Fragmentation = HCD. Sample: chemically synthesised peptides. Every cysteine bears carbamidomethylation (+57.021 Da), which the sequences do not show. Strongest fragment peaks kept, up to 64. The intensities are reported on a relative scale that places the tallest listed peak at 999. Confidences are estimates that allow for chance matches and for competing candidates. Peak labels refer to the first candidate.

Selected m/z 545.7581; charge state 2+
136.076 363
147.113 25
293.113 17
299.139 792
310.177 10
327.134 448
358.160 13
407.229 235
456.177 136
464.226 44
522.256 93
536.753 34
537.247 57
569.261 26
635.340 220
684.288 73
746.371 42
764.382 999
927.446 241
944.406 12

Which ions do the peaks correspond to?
{"y1 +K": 147.11, "y2 +Y": 310.18, "y3 +P": 407.23, "y4 +D": 522.26, "y5 +L": 635.34, "y6 +E": 764.38, "y7 +Y": 927.45, "y7^2": 464.23, "b2 +YY": 327.13, "b3 +E": 456.18, "b4 +L": 569.26, "b5 +D": 684.29, "b7 +PY": 944.41, "y6-H2O": 746.37, "a2": 299.14, "parent-H2O^2": 536.75, "parent-NH3^2": 537.25, "internal YE": 293.11, "internal ELD": 358.16, "Imm-Y": 136.08}

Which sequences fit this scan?
YYELDPYK [firm]

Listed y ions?
y1, y2, y3, y4, y5, y6 and y7.